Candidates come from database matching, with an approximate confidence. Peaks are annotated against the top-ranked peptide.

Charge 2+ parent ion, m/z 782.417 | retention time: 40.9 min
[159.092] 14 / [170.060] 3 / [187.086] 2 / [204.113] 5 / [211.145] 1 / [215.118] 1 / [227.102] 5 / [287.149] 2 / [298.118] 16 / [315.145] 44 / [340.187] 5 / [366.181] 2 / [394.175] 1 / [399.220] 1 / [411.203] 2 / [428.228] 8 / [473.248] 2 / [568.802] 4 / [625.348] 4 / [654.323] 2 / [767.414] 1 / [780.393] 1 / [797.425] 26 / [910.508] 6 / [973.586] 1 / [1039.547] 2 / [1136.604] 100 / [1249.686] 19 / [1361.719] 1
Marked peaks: y(5) at 473.248; y(8) +PLN at 797.425; y(8)++ at 399.220; y(9) +I at 910.508; y(10) +E at 1039.547; y(11) +P at 1136.604; y(11)++ at 568.802; y(12) +I at 1249.686; y(12)++ at 625.348; b(2) +WQ at 315.145; b(3) +I at 428.228; b(5) +PE at 654.323; b(6) +I at 767.414; y(8)-NH3 at 780.393; b(2)-NH3 at 298.118; b(3)-NH3 at 411.203; a(2) at 287.149; IP internal at 211.145; PE internal at 227.102; IPE internal at 340.187; immonium W at 159.092
Proposed peptide: WQIPEIPLNGSPGR
How sure: fairly high, 90%
Alternatives: nothing close
Modified residues: none
Molecular formula: C71H110N20O20
Monoisotopic mass: 1562.8205 Da
Share of listed intensity explained: 95%
Cleavages seen: 6 of 13
Measured neutral mass: 1562.819 Da
Residues whose order the peaks leave open: W1-Q2, P7-N9, G10-R14

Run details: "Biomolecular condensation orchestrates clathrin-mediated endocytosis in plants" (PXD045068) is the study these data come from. The sample is from Arabidopsis thaliana. The study asks how the disordered TPLATE complex subunits AtEH1 and AtEH2 drive biomolecular condensation during clathrin-mediated endocytosis in plants. Proximity labelling with AtEH1 fused to TurboID in Arabidopsis cell suspension cultures identified proximal proteins, compared against a large set of TurboID experiments with unrelated baits. PSB-D Arabidopsis cell suspension cultures expressing AtEH1-linker-TurboID; biotinylated proteins streptavidin-enriched and digested; LC-MS/MS on Q Exactive; Mascot search; enrichment scored against unrelated-bait TurboID datasets. Conditions of this sample: strain: PSB-D; material: cell suspension culture. Digest: trypsin. The experiment used Q Exactive as its mass spectrometer.